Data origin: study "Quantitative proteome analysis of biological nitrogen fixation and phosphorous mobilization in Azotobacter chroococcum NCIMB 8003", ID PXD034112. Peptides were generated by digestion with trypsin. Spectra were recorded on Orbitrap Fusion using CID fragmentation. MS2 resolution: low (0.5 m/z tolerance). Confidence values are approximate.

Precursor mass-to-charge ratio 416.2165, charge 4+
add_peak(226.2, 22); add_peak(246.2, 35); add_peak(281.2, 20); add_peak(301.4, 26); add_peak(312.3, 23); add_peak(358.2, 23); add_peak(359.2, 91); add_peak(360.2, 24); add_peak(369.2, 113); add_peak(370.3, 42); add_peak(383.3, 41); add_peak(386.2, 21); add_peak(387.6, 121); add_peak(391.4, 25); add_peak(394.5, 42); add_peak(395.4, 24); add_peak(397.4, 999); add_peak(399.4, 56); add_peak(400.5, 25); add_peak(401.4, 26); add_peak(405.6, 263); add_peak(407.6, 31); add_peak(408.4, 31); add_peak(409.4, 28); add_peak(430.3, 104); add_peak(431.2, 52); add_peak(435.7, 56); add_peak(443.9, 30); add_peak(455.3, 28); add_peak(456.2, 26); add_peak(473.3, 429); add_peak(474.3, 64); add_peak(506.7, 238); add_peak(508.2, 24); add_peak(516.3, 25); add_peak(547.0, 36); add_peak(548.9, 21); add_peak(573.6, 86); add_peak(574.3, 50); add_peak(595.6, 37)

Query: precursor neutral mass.
1660.837 Da, which is the difference m/z − 1.00728 multiplied by 4.

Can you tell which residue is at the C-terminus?
Arginine (R)

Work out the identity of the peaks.
397.4  y10^3
473.3  b4 or y8^2
369.2  y3
359.2  b6^2
573.6  y5
516.3  y4
312.3  y2
358.2  b3

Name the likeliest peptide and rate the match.
DKNDPFKLMGFGHR
Posterior probability: 99%
Other contenders: none

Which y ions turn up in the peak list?
y2, y3, y4, y5 and y10.

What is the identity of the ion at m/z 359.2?
m/z 359.2 is assigned as b6^2, that is, the first 6 residues (DKNDPF), charge 2+.

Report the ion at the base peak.
The annotation at m/z 397.4 is y10^3, which stands for the last 10 residues (PFKLMGFGHR), charge 3+.